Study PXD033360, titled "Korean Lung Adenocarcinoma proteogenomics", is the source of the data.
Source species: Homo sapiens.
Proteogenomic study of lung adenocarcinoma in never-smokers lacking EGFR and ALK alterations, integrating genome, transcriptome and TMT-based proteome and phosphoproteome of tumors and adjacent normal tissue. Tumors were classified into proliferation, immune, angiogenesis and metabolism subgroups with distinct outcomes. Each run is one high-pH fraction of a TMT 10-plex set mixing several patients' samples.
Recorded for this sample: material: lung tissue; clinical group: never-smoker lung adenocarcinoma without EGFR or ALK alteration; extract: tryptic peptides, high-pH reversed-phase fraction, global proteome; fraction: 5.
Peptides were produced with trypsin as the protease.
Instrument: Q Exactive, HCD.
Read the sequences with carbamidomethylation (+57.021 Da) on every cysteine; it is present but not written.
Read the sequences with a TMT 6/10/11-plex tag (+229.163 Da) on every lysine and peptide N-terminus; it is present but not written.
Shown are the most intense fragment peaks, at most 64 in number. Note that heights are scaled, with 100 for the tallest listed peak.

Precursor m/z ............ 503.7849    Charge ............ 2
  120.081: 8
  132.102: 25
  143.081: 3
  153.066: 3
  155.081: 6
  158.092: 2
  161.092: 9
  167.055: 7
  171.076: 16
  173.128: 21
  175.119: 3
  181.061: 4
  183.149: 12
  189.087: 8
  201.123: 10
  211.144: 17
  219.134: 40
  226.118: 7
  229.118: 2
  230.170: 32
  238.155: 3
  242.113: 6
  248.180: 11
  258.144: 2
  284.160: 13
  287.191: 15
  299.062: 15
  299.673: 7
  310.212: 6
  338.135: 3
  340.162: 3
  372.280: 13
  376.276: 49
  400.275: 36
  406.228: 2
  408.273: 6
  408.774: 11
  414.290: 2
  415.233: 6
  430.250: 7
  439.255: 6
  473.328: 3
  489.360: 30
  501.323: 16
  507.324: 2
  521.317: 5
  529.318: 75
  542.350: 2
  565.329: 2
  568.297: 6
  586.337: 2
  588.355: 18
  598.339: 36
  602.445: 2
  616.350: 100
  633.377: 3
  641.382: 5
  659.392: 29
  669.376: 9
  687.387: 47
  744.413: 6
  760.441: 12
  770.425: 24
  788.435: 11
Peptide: GLESATSL (0.99)
PTMs: only the fixed ones
Theoretical neutral mass: 1005.5545 Da
Bonds covered: 7 of 7
Protein: Ribonuclease H2 subunit A (RNASEH2A, O75792)
Position in protein: 292-299
Measured neutral mass: 1005.555 Da
Marked peaks: 132.102 is y(1) +L, 219.134 is y(2) +S, 287.191 is b(1) +G, 400.275 is b(2) +L, 529.318 is b(3) +E, 616.350 is b(4) +S, 687.387 is b(5) +A, 788.435 is b(6) +T, 201.123 is y(2)-H2O, 598.339 is b(4)-H2O, 669.376 is b(5)-H2O, 770.425 is b(6)-H2O, 372.280 is a(2), 501.323 is a(3), 588.355 is a(4), 659.392 is a(5), 760.441 is a(6), 161.092 is internal-TS-CO, 171.076 is internal-TS-H2O, 189.087 is internal-TS, 230.170 is cleaved tag